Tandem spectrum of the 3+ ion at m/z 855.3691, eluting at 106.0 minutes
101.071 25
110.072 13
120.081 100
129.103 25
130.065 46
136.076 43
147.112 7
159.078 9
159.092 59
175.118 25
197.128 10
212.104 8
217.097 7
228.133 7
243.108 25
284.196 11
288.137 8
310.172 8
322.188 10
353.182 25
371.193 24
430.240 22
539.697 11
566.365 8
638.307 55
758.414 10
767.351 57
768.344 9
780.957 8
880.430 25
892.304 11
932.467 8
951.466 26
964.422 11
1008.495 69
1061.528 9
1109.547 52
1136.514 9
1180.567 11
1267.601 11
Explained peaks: {"y1 +R": 175.118, "y2 +F": 322.188, "y5 +GQM": 638.307, "y6 +E": 767.351, "y7 +L": 880.430, "y8 +A": 951.466, "y9 +G": 1008.495, "y10 +T": 1109.547, "y11 +A": 1180.567, "y12 +S": 1267.601, "b2 +NQ": 243.108, "b8": 892.304, "int SA": 159.078, "int GALE": 371.193, "imm Q": 101.071, "imm F": 120.081, "imm W": 159.092}
Possible sequences:
1. NQGQC[+57.0215]GSC[+57.0215]WAFSATGALEGQMFR with an M+1 precursor [0.90]
Mods: carbamidomethylation on C5 and carbamidomethylation on C8
Theoretical neutral mass: 2562.0838 Da
Explained intensity: 65%
Bonds covered: 12 of 22
Source protein: Procathepsin L (CTSL, P07711)
Neutral mass: 2563.085 Da (M+1 peak)

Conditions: Sample organism: Homo sapiens. Experimental condition: material: cerebrospinal fluid; method: label-free nanoLC-MS/MS, Q Exactive DDA Top12. The data were collected using HCD fragmentation.